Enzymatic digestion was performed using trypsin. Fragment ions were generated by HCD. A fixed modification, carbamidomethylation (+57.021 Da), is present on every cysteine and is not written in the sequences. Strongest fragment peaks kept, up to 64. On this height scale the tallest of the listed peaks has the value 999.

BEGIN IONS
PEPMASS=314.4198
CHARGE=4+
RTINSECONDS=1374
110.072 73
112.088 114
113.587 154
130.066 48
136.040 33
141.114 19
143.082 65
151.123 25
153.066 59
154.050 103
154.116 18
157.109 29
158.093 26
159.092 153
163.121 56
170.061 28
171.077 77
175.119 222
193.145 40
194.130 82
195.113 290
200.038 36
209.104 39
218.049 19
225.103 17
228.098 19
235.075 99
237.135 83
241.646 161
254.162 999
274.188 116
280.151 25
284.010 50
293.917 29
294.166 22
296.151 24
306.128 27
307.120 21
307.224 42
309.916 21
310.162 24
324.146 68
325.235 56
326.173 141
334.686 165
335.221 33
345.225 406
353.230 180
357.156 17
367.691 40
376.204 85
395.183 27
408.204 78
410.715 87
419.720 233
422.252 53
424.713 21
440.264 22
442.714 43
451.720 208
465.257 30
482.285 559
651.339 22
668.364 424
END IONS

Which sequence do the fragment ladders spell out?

Precursor: m/z 314.4198; charge: 4+; neutral mass: 1253.650 Da.

We read the y series from the C-terminus, starting from water plus a proton (19.018):
y1 175.119: +156.101 = R
y2 274.188: +99.069 = V
y3 345.225: +71.037 = A
y4 482.285: +137.060 = H
y5 668.364: +186.079 = W
Last y ion to MH+: 586.29 = an unassigned stretch

For the b series, read from the N-terminus and start from a proton (1.007):
b2 254.162: +253.155 = perhaps P + R (order unknown)
b3 353.230: +99.068 = V
b4 440.264: +87.034 = S

b 440.264 plus y 668.364 differs from the neutral mass plus two protons by 147.04 = M(+15.99)

Putting the steps together: [gap 253.155]VSM(ox)WHAVR. This is not a full sequence.

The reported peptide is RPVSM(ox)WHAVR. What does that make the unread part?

Gap 253.155 -> RP (253.154)
Calculated mass 1253.645 Da; observed 1253.650 Da.

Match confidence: very high, 99%
Interpreted peaks: 254.162 [b(2)] | 482.285 [y(4)] | 668.364 [y(5)] | 345.225 [y(3)] | 419.720 [y(7)-CH4SO(2+)] | 175.119 [y(1)] | 451.720 [y(7)(2+)] | 353.230 [b(3)] | 334.686 [y(5)(2+)] | 241.646 [y(4)(2+)] | 159.092 [Imm-W] | 326.173 [y(5)-NH3(2+)] | 274.188 [y(2)] | 112.088 [Imm-R-NH3] | 235.075 [internal-SM(ox)] | 376.204 [y(6)-CH4SO(2+)] | 237.135 [b(2)-NH3] | 408.204 [y(6)(2+)] | 110.072 [Imm-H] | 324.146 [internal-WH] | 325.235 [a(3)] | 422.252 [b(4)-H2O] | 442.714 [y(7)-H2O(2+)] | 209.104 [internal-HA] | 335.221 [b(3)-H2O] | 465.257 [y(4)-NH3] | 157.109 [y(1)-H2O] | 395.183 [internal-WHA] | 158.093 [y(1)-NH3] | 310.162 [precursor-NH3(4+)] | 296.151 [internal-WH-CO] | 440.264 [b(4)] | 651.339 [y(5)-NH3] | 309.916 [precursor-H2O(4+)]